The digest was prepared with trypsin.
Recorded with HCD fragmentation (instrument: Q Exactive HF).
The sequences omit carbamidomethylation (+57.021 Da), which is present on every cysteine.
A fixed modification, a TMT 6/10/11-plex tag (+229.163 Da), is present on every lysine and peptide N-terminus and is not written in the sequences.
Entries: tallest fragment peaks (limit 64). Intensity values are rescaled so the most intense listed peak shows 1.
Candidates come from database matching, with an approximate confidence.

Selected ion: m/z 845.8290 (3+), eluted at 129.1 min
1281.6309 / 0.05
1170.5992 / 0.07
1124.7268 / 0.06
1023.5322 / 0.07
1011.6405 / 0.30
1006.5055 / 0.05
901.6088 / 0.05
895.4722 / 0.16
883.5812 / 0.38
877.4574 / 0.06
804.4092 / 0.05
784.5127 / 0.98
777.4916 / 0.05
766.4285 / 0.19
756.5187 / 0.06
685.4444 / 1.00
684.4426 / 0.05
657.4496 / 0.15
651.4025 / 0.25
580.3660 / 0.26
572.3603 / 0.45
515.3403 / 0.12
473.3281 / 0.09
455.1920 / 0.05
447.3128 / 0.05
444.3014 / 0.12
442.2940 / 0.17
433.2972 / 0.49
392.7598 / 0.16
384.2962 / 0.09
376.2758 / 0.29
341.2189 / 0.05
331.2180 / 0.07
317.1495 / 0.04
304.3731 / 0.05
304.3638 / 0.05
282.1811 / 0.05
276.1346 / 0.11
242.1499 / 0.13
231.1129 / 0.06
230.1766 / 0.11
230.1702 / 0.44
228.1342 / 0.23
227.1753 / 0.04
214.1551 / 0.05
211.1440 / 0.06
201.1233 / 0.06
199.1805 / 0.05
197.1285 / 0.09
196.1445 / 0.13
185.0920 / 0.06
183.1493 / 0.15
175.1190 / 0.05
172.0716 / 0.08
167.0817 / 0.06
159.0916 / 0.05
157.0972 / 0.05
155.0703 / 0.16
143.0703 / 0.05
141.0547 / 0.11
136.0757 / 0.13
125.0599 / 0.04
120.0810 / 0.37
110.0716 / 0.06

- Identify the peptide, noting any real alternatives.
  TLAGLVVQLLQFQEDAFGK (0.99)

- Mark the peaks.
  - 376.28: y(1)
- 433.30: y(2)
- 580.37: y(3)
- 651.40: y(4)
- 766.43: y(5)
- 895.47: y(6)
- 1023.53: y(7)
- 1170.60: y(8)
- 331.22: b(1)
- 444.30: b(2)
- 515.34: b(3)
- 572.36: b(4)
- 685.44: b(5)
- 784.51: b(6)
- 883.58: b(7)
- 1011.64: b(8)
- 1124.73: b(9)
- 877.46: y(6)-H2O
- 1006.51: y(7)-NH3
- 1281.63: y(9)-NH3
- 657.45: a(5)
- 756.52: a(6)
- 199.18: int. LL-CO
- 214.16: int. QL-CO
- 227.18: int. LL
- 228.13: int. VQ
- 242.15: int. QL
- 276.13: int. QF
- 341.22: int. VQL
- 120.08: imm(F)
- 230.17: cleaved tag

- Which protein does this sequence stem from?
  SWI/SNF complex subunit SMARCC1 (SMARCC1, Q92922), residues 76 to 94.

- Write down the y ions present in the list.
  y1, y2, y3, y4, y5, y6, y7 and y8.